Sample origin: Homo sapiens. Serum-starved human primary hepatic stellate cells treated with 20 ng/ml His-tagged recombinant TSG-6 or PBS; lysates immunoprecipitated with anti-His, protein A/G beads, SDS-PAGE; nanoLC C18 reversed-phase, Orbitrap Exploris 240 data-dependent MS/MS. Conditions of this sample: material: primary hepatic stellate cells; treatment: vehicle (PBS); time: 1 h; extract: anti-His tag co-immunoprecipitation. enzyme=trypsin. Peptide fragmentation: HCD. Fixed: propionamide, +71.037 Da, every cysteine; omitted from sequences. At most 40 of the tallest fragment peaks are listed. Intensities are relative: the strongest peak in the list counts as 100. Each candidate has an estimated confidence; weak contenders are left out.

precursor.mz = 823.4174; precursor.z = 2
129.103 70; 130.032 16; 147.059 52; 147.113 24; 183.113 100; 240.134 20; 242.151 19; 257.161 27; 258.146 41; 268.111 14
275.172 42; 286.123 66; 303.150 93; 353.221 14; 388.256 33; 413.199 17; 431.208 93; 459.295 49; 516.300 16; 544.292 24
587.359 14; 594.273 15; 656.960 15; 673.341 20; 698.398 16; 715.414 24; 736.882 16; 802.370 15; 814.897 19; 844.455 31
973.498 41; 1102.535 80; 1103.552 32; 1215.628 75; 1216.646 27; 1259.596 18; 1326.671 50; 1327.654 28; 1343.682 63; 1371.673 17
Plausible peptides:
1) CKQLEEEQQALQK (prob. 0.99)
Modifications: only the fixed ones; Elemental formula: C68H116N20O25S; Monoisotopic mass: 1644.8141 Da; Precursor error: +3.7 ppm; Bond coverage: 11 of 12; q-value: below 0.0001; Source protein: Tropomyosin beta chain (TPM2, P07951); Location: 36-48; Order not shown by the fragments: C1-K2
Fragment ions:
- 147.113: y1
- 275.172: y2
- 388.256: y3
- 459.295: y4
- 587.359: y5
- 715.414: y6
- 844.455: y7
- 973.498: y8
- 1102.535: y9
- 1215.628: y10
- 1343.682: y11
- 303.150: b2
- 431.208: b3
- 544.292: b4
- 673.341: b5
- 802.370: b6
- 594.273: b9^2
- 1371.673: b11
- 129.103: y1-H2O
- 257.161: y2-H2O
- 258.146: y2-NH3
- 1326.671: y11-NH3
- 286.123: b2-NH3
- 413.199: b3-H2O
- 147.059: a1
- 516.300: a4
- 814.897: p-NH3^2
- 242.151: int(QL)